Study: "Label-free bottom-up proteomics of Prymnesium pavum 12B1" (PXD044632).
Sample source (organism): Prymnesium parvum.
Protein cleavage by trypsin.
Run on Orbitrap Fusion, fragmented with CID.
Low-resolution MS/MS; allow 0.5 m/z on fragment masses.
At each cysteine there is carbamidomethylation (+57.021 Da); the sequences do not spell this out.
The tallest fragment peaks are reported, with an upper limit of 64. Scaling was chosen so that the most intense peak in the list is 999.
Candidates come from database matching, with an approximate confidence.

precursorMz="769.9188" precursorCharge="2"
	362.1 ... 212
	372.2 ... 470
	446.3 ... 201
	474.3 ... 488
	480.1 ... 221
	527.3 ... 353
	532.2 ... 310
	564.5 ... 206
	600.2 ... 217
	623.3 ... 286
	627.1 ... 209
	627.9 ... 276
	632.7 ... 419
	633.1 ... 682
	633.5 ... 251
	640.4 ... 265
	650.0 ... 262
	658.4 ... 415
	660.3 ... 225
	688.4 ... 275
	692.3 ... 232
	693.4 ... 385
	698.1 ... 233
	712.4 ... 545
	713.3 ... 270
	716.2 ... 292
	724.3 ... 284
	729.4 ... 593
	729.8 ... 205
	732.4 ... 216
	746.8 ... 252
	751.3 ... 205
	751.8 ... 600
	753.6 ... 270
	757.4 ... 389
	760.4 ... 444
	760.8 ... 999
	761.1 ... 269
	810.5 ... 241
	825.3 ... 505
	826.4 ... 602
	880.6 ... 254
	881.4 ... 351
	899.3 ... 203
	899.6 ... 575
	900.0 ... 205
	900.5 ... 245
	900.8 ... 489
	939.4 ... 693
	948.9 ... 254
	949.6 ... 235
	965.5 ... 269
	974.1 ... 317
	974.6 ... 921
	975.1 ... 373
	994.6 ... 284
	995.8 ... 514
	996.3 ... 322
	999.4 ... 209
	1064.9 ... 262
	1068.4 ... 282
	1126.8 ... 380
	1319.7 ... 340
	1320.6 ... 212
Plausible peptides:
1. AGANVNLGIALANQGR (90%)
PTMs: none; Precursor error: -6.1 ppm; Intensity explained: 22%; Backbone bonds with an ion: 7 of 15; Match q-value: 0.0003; Precursor neutral mass: 1537.823 Da; Residues whose order the peaks leave open: A1-V5, G8-I9, N13-R16
Fragment ions: {"y4": 474.3, "b6": 527.3, "b7": 640.4, "y6": 658.4, "y7": 729.4, "precursor-H2O++": 760.8, "b9": 810.5, "b10": 881.4, "y9": 899.6, "b11": 994.6, "y11": 1126.8}